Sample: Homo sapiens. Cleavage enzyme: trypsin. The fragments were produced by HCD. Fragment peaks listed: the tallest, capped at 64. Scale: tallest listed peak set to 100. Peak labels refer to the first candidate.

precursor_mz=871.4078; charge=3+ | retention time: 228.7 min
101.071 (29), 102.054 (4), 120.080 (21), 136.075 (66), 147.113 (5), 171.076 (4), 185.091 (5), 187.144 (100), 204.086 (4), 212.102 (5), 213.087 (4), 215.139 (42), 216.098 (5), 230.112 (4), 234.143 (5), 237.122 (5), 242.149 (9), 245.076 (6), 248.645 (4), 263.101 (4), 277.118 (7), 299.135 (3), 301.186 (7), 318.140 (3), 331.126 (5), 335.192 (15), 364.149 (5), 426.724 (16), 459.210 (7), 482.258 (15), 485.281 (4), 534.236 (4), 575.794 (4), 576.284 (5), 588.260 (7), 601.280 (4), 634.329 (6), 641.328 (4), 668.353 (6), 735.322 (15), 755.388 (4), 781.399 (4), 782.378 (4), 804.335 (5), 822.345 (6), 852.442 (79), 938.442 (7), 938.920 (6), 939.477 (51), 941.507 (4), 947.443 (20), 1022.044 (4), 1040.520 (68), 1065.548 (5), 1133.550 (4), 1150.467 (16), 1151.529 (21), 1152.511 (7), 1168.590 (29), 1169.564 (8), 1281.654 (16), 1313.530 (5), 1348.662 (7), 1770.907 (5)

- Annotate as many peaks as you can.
  147.113 y1, 234.143 y2, 335.192 y3, 482.258 y4, 668.353 y6, 755.388 y7, 852.442 y8, 426.724 y8²⁺, 939.477 y9, 1040.520 y10, 1168.590 y11, 1281.654 y12, 641.328 y12²⁺, 215.139 b2, 459.210 b4, 735.322 b6, 822.345 b7, 575.794 y11-H2O²⁺, 576.284 y11-NH3²⁺, 588.260 b5-H2O, 804.335 b7-H2O, 1150.467 b10-H2O, 1313.530 b11-H2O, 187.144 a2, 185.091 SP internal, 212.102 QT-H2O internal, 216.098 NT internal, 230.112 QT internal, 242.149 LQ internal, 245.076 ED internal, 263.101 DF internal, 277.118 FE internal, 364.149 FES internal, 101.071 immonium Q, 102.054 immonium E, 120.080 immonium F, 136.075 immonium Y

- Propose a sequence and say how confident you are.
  TIEDFESMNTYLQTSPSSVFTSK [0.99]

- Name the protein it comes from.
  Arylamine N-acetyltransferase 1 (NAT1, P18440), residues 198 to 220.

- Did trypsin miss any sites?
  Zero missed sites.

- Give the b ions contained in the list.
  b2, b4, b6 and b7.

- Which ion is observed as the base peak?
  Peak at m/z 187.144, assigned a2: the first 2 residues (TI), charge 1+, minus CO.